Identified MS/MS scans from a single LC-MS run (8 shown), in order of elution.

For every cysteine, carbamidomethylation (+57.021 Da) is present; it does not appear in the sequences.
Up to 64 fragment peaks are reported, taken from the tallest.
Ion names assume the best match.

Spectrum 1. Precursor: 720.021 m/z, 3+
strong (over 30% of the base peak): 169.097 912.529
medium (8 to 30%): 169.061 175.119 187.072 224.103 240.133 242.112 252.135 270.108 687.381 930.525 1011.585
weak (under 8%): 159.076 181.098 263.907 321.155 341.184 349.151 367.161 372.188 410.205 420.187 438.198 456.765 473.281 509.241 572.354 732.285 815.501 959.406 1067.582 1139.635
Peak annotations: y1 = 175.12; y4 = 473.28; y5 = 572.35; y6 = 687.38; y8 = 912.53; y8²⁺ = 456.77; y9 = 1011.59; y10 = 1139.64; b2 = 187.07; b2-H2O = 169.06; b3-H2O = 270.11; b4-H2O = 367.16; b5-H2O = 438.20; b6-H2O = 509.24; a2 = 159.08; PA internal = 169.10; PAA internal = 240.13; PKD internal = 341.18
Likeliest peptide: EGTPAATM[Oxidation]EDQVPKDVVQAR, highly likely
Residues the ladder does not order: E1-G2, T3-D10, P13-K14, V17-A19

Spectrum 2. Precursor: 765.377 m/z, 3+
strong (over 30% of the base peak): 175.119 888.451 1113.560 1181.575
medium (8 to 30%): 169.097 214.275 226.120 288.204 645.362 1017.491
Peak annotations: y1 = 175.12; y2 = 288.20; y5 = 645.36; y7 = 888.45; y9 = 1113.56; b2 = 169.10; b10 = 1181.58; b9-NH3 = 1017.49; PQ internal = 226.12
Likeliest peptide: APIHDRENTFPQQDLDELR, highly likely
Residues the ladder does not order: A1-P2, I3-F10, P11-Q12, Q13-D14, L15-E17

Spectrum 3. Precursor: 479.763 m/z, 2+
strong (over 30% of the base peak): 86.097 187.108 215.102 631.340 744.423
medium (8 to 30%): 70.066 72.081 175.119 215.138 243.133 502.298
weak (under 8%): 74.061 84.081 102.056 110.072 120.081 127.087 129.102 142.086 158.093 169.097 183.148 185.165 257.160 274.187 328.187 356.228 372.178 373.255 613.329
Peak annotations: y1 = 175.12; y2 = 274.19; y3 = 373.26; y4 = 502.30; y5 = 631.34; y6 = 744.42; b2 = 215.10; b3 = 328.19; y1-NH3 = 158.09; y2-NH3 = 257.16; y3-NH3 = 356.23; y5-H2O = 613.33; a2 = 187.11; LE-CO internal = 215.14; LE internal = 243.13; LEE internal = 372.18; immonium V = 72.08; immonium L/I = 86.10; immonium E = 102.06
Likeliest peptide: DVLEEVVR, almost certain
Residues the ladder does not order: D1-V2

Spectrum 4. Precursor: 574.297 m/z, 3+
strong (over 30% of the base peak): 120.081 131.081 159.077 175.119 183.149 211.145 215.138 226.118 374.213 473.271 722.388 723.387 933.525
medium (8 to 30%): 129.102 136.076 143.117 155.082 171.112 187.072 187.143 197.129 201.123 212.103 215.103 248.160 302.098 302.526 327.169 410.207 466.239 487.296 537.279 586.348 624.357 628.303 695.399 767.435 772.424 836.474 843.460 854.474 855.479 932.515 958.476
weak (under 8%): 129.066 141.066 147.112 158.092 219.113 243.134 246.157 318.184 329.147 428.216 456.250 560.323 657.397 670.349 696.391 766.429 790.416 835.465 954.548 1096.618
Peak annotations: y1 = 147.11; y2 = 248.16; y4 = 473.27; y5 = 586.35; y6 = 657.40; y7 = 772.42; y8 = 843.46; y9 = 958.48; b2 = 159.08; y1-H2O = 129.10; y4-NH3 = 456.25; b2-H2O = 141.07; b4-H2O = 329.15; b5-H2O = 428.22; a2 = 131.08; DAD internal = 302.10; PQT internal = 327.17; immonium F = 120.08
Likeliest peptide: SASTVFAVDADALPQTK, almost certain
Residues the ladder does not order: S1-A2, S3-V8, P14-Q15
Likely co-fragmented peptide: VDRDALLAVAAHIGAAR (3+), giving y1 = 175.12; b2 = 215.10; y2 = 246.16; y4 = 374.21; y5 = 487.30; y6 = 624.36; b6 = 670.35; y7 = 695.40; y8 = 766.43; b8 = 854.47

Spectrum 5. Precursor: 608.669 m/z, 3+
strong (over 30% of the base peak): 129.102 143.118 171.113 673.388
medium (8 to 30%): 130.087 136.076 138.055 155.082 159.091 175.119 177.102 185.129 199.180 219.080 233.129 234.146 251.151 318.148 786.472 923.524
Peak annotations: y2 = 234.15; y7 = 673.39; y8 = 786.47; y9 = 923.52; b2 = 171.11; b3 = 318.15; y1-H2O = 129.10; y1-NH3 = 130.09; a2 = 143.12; AM[Oxidation] internal = 219.08; LH internal = 251.15
Likeliest peptide: VAM[Oxidation]LLDELHLPLGTASK, highly likely
Residues the ladder does not order: V1-A2, L4-L8, P11-A15, S16-K17

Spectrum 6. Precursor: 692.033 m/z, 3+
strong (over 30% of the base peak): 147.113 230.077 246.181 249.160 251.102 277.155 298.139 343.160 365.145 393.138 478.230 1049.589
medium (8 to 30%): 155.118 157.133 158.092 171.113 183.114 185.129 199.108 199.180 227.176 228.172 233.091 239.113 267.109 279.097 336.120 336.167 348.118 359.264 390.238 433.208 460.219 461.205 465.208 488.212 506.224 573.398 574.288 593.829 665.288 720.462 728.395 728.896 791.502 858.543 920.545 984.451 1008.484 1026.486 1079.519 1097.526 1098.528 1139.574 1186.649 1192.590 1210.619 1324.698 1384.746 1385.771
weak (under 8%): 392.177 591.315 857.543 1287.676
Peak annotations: y1 = 147.11; y2 = 246.18; y3 = 359.26; y5 = 573.40; y6 = 720.46; y7 = 791.50; y8 = 920.55; y9 = 1049.59; y10 = 1186.65; y10²⁺ = 593.83; y12 = 1384.75; y13²⁺ = 728.40; b3 = 230.08; b4 = 393.14; b5 = 506.22; y2-H2O = 228.17; b5-H2O = 488.21; a4 = 365.15; a5 = 478.23; GDY internal = 336.12; PTH internal = 336.17; YLL internal = 390.24; PTHE internal = 465.21; PTHEEA internal = 665.29; y13²⁺ M+1 = 728.90
Likeliest peptide: GGDYLLAPTHEEAFTLLVK, almost certain
Residues the ladder does not order: G1-D3, P8-T9, T15-L16

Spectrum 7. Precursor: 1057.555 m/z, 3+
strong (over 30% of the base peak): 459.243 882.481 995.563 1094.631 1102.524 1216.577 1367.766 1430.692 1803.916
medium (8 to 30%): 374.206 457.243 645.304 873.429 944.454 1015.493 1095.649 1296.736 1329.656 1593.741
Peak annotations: y3 = 459.24; y5 = 645.30; y7 = 873.43; y8 = 944.45; y9 = 1015.49; y10 = 1102.52; y11 = 1216.58; y12 = 1329.66; y13 = 1430.69; y14 = 1593.74; y16 = 1803.92; b9 = 882.48; b10 = 995.56; b11 = 1094.63; b13 = 1296.74; b14 = 1367.77; PLY internal = 374.21
Likeliest peptide: RLVDAGAQAIVTTAPLYTLNSAAEVADHFR, almost certain
Residues the ladder does not order: R1-A9, P15-L16, E24-V25, A26-D27, H28-R30

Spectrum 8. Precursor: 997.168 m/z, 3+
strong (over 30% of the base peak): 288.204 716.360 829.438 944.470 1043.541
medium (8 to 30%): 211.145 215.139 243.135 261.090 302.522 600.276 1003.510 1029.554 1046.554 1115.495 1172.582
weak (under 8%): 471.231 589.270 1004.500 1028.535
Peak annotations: y2 = 288.20; y6 = 716.36; y7 = 829.44; y8 = 944.47; y9 = 1043.54; y10 = 1172.58; b10 = 1046.55; b10-H2O = 1028.54; IP internal = 211.15; ME internal = 261.09; PLME internal = 471.23; PLMEE internal = 600.28
Likeliest peptide: QTSFAAVEVIPLMEEATEVDIPESDIR, highly likely
Residues the ladder does not order: Q1-I10, P11-T17, P22-D25, I26-R27

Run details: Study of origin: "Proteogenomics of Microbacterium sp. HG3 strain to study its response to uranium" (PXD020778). Sample: Microbacterium sp. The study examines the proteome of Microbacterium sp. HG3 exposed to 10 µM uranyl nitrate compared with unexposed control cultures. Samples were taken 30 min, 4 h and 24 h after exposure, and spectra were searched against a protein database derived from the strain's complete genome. Sample details: strain: HG3. The proteins were cleaved with trypsin. Measured on Q Exactive HF.